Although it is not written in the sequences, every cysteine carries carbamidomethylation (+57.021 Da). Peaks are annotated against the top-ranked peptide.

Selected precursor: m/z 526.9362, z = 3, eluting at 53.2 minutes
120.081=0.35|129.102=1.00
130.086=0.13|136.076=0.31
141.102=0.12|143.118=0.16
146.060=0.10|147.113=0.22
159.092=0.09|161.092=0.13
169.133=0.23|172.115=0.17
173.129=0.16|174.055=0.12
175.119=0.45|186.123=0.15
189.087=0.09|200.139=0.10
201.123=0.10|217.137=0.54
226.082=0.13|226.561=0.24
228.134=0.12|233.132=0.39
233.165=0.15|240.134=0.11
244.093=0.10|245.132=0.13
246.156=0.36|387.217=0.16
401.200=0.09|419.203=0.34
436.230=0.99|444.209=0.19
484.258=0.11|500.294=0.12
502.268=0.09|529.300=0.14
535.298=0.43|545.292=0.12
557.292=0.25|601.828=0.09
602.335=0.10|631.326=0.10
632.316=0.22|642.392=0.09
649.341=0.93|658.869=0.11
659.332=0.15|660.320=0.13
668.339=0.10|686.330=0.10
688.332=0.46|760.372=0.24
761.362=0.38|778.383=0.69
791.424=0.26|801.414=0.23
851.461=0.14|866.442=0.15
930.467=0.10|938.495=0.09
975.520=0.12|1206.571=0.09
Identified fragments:
- 159.09: Imm-W
- 175.12: y(1)
- 217.14: a(2)
- 226.08: int(EN-H2O)
- 244.09: int(EN)
- 245.13: b(2)
- 246.16: y(2)
- 419.20: y(3)-NH3
- 436.23: y(3)
- 444.21: int(KEEG)
- 484.26: b(4)-H2O
- 502.27: b(4)
- 535.30: y(4)
- 632.32: y(5)-NH3
- 649.34: y(5)
- 688.33: b(6)
- 760.37: y(6)-H2O
- 761.36: y(6)-NH3
- 778.38: y(6)
- 801.41: b(7)
- 930.47: b(8)
- 1206.57: y(10)
Peptide: MLKEEGIENVW(kyn)AR
Estimated confidence: 0.90
Other contenders: none in contention
Error: -0.3 ppm; Explained intensity: 50%; Bonds covered: 10 of 12; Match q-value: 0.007; From protein: Serine-pyruvate aminotransferase/archaeal aspartate aminotransferase (Ferpe_0342, H9UAE0); Position in protein: 252-264; Species: Fervidobacterium pennivorans; Measured neutral mass: 1577.787 Da; Residues whose order the peaks leave open: M1-L2, E5-G6

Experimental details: Derived from Fervidobacterium pennivorans DSM 9078. The sample: strain: DSM 9078; genome: CP003260. Cleavage enzyme: trypsin. Spectrometer: Orbitrap Exploris 480.